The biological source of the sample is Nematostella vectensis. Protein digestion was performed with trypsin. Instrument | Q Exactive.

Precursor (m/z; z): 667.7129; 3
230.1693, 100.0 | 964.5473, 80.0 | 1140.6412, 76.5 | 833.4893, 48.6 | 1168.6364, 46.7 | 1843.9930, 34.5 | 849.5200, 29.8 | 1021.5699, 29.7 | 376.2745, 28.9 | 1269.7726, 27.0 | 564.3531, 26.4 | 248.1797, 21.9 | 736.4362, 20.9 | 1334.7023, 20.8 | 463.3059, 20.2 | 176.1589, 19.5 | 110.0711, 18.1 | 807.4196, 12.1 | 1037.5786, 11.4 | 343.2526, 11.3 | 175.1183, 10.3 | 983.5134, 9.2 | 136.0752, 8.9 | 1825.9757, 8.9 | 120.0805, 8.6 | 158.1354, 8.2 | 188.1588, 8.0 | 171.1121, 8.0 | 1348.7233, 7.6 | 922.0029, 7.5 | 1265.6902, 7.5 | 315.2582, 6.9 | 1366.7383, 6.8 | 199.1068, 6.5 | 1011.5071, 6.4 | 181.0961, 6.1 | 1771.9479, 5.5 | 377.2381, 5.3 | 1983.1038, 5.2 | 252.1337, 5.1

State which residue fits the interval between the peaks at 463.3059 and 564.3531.
The spacing comes out at 101.0472. That corresponds to threonine (T), residue mass 101.0477.

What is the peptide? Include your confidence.
  [+229.1629]-FK[+229.1629]DDGFPTATSK[+229.1629] (99%)

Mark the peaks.
y(1) = 376.2745; y(2) = 463.3059; y(3) = 564.3531; y(5) = 736.4362; y(6) = 833.4893; y(8) = 1037.5786; b(1) = 377.2381; b(3) = 849.5200; b(4) = 964.5473; b(5) = 1021.5699; b(6) = 1168.6364; b(7) = 1265.6902; b(8) = 1366.7383; b(8)-H2O = 1348.7233; a(6) = 1140.6412; int PT-CO = 171.1121; int PT-H2O = 181.0961; int PT = 199.1068; immonium F = 120.0805; intact tag = 230.1693

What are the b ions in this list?
b1, b3, b4, b5, b6, b7 and b8.

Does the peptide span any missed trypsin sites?
1; cleavage was missed after K2.